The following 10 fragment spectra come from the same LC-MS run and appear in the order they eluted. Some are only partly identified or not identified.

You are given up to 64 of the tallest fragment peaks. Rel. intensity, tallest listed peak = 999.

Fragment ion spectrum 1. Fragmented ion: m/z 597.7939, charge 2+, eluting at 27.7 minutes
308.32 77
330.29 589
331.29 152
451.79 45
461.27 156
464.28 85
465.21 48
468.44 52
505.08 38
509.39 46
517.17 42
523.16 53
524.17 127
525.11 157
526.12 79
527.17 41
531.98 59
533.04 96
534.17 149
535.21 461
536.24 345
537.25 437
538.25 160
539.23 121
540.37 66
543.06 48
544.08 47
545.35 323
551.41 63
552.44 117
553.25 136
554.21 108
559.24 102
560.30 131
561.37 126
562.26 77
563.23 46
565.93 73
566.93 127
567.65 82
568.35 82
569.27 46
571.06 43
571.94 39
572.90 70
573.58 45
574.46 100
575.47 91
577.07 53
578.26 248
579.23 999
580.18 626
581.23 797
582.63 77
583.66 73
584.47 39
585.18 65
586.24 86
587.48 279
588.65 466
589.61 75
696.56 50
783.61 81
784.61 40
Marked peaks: 559.24 y5 | 588.65 precursor-H2O(2+) | 783.61 y7 | 784.61 y7 isotope
Call: C(+57.02)LHSHAEALR isolated at M+1, very low

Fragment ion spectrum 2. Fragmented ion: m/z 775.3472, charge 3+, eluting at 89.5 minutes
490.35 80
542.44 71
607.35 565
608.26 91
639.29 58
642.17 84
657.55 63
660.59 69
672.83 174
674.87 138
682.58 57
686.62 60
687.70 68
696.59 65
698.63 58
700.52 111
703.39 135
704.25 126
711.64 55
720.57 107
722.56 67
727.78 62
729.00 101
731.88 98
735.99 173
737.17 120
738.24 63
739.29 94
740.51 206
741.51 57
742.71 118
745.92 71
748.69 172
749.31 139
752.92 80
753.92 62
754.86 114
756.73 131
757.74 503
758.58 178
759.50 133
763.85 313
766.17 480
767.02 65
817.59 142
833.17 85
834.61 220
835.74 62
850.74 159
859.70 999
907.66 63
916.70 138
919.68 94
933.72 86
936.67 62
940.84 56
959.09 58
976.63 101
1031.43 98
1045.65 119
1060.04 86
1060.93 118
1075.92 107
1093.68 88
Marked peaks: 607.35 y5 | 608.26 y5 isotope | 660.59 b7 | 674.87 y12(2+) | 696.59 b14(2+) | 703.39 y13(2+) or y6-NH3 | 720.57 y6 | 745.92 b15(2+) | 833.17 y15(2+) | 834.61 y7 | 835.74 y7 isotope | 859.70 b17(2+) | 919.68 b9 | 933.72 y8 | 1075.92 y21(2+) or b21(2+) | 1093.68 y9
Call: C(+71.04)AAGATNVC(+57.02)GPGTC(+57.02)VNLPDGYR, medium

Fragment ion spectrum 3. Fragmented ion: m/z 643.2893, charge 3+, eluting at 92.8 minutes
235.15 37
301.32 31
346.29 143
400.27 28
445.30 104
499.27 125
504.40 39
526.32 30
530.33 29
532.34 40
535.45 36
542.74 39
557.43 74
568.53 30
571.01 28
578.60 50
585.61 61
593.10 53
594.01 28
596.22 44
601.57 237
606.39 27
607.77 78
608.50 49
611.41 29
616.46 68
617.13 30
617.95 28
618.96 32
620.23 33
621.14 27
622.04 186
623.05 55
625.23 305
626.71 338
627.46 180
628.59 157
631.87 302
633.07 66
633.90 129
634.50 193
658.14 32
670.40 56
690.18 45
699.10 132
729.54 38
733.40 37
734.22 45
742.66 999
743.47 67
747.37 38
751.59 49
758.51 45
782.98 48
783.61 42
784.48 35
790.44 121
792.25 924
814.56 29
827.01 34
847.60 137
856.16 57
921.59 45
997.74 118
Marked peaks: 346.29 b2 | 445.30 b3 | 532.34 b4 | 611.41 y4 | 626.71 y9(2+) | 670.40 y10(2+) | 699.10 y11(2+) | 742.66 y12(2+) | 792.25 y13(2+)
Call: (+57.02)-C(+57.02)QVSGSPPHYFYWSR, fairly high
Monoisotopic mass: 1926.8472 Da | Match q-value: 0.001 | Order not shown by the fragments: C1-Q2, P7-F11, Y12-R15

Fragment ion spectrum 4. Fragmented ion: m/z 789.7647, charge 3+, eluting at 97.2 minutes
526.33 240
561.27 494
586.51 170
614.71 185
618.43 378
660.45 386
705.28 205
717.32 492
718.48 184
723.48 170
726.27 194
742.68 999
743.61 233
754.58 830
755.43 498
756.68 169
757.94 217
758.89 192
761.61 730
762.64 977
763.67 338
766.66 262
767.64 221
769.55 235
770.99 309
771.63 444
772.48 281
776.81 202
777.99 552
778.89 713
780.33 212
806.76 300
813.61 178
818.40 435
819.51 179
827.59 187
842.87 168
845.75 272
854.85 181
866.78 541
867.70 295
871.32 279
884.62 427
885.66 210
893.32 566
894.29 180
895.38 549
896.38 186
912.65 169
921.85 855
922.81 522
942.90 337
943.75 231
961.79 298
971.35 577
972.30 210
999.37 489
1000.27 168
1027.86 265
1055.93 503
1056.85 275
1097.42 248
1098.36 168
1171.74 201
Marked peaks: 526.33 b5 | 561.27 y4 | 586.51 y10(2+) | 660.45 y5 | 742.68 y13(2+) | 754.58 b14(2+) | 761.61 y6 | 777.99 y14(2+) | 813.61 b7 | 845.75 b16-H2O(2+) | 854.85 b16(2+) | 871.32 y15(2+) | 884.62 b8 | 885.66 b8 isotope | 921.85 y16(2+) | 961.79 y8 | 971.35 y17(2+) | 1027.86 y18(2+) | 1097.42 b20(2+) | 1171.74 y10
Call: AELLVTE(+57.02)APSKPITVTVEEQR, low; alternatively AE(+57.02)LLVTEAPSKPITVTVEEQR, very low
The peaks do not settle the modification site.

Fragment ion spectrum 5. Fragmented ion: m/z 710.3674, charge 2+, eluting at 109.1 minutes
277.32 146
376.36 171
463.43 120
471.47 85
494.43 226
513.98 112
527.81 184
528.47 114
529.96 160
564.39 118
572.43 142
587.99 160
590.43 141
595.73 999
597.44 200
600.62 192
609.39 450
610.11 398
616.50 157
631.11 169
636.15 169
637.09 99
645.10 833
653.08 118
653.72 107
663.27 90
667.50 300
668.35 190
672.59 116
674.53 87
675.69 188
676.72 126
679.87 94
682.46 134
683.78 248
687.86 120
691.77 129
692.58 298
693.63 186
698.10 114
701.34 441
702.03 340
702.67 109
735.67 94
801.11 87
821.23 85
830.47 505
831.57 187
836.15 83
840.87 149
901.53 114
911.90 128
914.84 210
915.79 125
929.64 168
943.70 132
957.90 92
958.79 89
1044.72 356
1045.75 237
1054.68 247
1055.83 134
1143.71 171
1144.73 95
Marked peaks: 277.32 b2 | 376.36 y3 or b3 | 463.43 y4 | 572.43 b5-H2O or y10(2+) | 590.43 b5 | 667.50 y6 | 701.34 precursor-H2O(2+) | 830.47 y7 | 831.57 y7 isotope | 943.70 y8 | 1044.72 y9 or b9 | 1143.71 y10 | 1144.73 y10 isotope
Call: YLVTLYGFSD(+57.02)GK, very low

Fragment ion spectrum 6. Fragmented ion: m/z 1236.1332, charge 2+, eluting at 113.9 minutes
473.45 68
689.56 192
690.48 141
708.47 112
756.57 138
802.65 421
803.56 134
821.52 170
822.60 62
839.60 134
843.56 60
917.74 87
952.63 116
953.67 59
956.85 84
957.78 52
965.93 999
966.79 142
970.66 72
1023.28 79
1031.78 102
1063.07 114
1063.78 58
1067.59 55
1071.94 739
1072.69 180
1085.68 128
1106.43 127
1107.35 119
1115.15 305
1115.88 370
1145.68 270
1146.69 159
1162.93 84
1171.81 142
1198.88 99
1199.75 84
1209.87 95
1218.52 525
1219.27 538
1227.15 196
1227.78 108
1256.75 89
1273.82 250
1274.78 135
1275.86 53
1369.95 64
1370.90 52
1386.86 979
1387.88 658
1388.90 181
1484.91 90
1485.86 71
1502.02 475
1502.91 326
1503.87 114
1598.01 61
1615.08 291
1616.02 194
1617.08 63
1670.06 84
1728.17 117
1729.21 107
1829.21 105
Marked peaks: 689.56 y5 | 802.65 y6 | 803.56 y6 isotope | 839.60 b8-H2O | 917.74 y7 | 952.63 b9-H2O | 956.85 y16-H2O(2+) | 965.93 y16(2+) | 970.66 b9 | 1023.28 y17(2+) | 1031.78 y8 | 1067.59 b10-H2O | 1071.94 y18(2+) | 1085.68 b10 | 1106.43 y19-H2O(2+) | 1115.15 y19(2+) | 1145.68 y9 | 1146.69 y9 isotope | 1171.81 y20(2+) | 1198.88 b11 | 1199.75 b11 isotope | 1227.15 precursor-H2O(2+) | 1256.75 y10-NH3 | 1273.82 y10 | 1274.78 y10 isotope | 1369.95 y11-NH3 | 1370.90 y11-NH3 isotope | 1386.86 y11 | 1387.88 y11 isotope | 1484.91 y12-NH3 | 1485.86 y12-NH3 isotope | 1502.02 y12 | 1502.91 y12 isotope | 1598.01 y13-NH3 | 1615.08 y13 | 1616.02 y13 isotope | 1670.06 b15 | 1728.17 y14 | 1729.21 y14 isotope | 1829.21 y15
Call: EISPDTTLLDLQNNDISE(+57.02)LRK, medium

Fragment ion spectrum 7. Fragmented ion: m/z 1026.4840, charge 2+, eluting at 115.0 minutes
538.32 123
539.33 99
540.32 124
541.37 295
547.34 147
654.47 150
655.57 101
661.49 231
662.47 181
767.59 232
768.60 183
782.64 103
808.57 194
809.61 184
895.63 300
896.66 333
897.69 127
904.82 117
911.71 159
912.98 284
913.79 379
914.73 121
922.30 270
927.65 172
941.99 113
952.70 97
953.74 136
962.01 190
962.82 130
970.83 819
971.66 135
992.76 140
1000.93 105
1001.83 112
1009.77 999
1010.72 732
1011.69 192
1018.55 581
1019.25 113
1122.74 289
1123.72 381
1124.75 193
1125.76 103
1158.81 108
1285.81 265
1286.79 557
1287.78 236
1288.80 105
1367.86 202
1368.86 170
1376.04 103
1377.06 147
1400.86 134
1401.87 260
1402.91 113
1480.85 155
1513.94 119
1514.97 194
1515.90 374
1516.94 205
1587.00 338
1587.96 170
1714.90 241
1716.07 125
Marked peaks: 547.34 y3 | 661.49 y4 | 767.59 b7 | 808.57 y5 | 895.63 y6 | 1009.77 y7 | 1010.72 y7 isotope | 1122.74 y8 | 1285.81 y9 | 1400.86 y10 | 1514.97 y11
Call: LPQQANDYLNSFNWE(+57.02)R, medium

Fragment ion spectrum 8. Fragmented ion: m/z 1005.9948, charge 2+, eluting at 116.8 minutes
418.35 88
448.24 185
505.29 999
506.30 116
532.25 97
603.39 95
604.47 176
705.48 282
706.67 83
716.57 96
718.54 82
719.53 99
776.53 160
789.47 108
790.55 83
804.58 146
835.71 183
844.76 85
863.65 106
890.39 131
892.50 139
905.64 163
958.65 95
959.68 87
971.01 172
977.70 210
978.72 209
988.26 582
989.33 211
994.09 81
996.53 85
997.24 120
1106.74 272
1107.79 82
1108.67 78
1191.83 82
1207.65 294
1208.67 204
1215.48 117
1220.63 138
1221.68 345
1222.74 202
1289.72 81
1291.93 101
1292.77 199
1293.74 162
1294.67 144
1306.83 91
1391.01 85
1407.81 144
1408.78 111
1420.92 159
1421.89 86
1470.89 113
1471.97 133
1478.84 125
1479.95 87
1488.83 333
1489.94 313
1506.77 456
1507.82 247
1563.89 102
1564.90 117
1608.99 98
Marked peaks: none
Call: no confident match

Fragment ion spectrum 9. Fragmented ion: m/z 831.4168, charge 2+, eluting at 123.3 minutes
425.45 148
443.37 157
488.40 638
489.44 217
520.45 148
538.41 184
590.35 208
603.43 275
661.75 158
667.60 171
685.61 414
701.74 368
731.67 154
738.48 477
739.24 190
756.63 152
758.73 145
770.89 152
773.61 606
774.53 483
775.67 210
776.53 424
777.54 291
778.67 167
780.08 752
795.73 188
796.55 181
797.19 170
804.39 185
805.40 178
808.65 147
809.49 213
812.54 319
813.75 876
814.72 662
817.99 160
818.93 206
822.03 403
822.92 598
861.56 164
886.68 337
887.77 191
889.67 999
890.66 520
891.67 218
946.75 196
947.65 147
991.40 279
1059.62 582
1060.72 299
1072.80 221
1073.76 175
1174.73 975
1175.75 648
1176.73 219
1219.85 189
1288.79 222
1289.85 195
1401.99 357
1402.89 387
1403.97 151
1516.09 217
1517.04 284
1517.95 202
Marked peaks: 443.37 b3 | 488.40 y4 | 489.44 y4 isotope | 590.35 b4 | 603.43 y5 | 701.74 b11(2+) | 758.73 b12(2+) | 773.61 y7 | 776.53 b5 | 822.03 precursor-H2O(2+) | 861.56 a6 | 886.68 y8 | 887.77 y8 isotope | 889.67 b6 | 890.66 b6 isotope | 946.75 b7 | 947.65 b7 isotope | 1059.62 b8 | 1060.72 b8 isotope | 1072.80 y9 | 1073.76 y9 isotope | 1174.73 b9 | 1175.75 b9 isotope | 1219.85 y10 | 1288.79 b10 | 1289.85 b10 isotope | 1401.99 b11 | 1402.89 b11 isotope
Call: (+27.99)-REEFWLGLDNLNK, medium

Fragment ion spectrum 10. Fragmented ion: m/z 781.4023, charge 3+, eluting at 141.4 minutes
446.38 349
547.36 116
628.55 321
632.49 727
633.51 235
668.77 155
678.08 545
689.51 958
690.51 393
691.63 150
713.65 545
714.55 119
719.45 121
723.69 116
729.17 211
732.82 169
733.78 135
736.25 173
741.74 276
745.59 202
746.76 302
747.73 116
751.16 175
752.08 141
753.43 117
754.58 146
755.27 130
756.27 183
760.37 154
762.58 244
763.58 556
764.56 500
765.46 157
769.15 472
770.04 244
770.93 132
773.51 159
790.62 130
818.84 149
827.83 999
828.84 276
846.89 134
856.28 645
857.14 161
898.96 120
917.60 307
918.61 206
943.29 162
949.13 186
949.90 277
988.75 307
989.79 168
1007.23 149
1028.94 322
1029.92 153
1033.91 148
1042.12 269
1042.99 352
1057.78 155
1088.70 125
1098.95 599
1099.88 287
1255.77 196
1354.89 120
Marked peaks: 446.38 y4 | 547.36 b6 | 628.55 b13(2+) | 632.49 y5 | 633.51 y5 isotope | 678.08 b14(2+) | 689.51 y6 | 690.51 y6 isotope | 713.65 b15(2+) | 769.15 b16-H2O(2+) | 827.83 b17(2+) | 856.28 b18(2+) | 917.60 y8 | 918.61 y8 isotope | 949.13 y18(2+) or b19(2+) | 988.75 y9 | 989.79 y9 isotope | 1042.12 b21(2+) or y20(2+) | 1098.95 b22(2+) | 1255.77 b13 | 1354.89 b14
Call: ASTGETPNLGEVVVAEVGWDALK, fairly high
Monoisotopic mass: 2341.1802 Da | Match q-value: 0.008 | Termini: one end was not made by the enzyme | Order not shown by the fragments: A1-T6, P7-V13, E16-V17, D20-L22

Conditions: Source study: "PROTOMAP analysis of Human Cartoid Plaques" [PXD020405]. Derived from Homo sapiens. Experimental condition: material: carotid atherosclerotic plaque tissue; clinical group: carotid atherosclerosis; method: SDS-PAGE in-gel tryptic digest, label-free LC-MS/MS; fraction: gel band 1. Peptides were produced with trypsin as the protease. Fragmentation was carried out by CID. Fragment masses are of low resolution, good to about 0.5 m/z.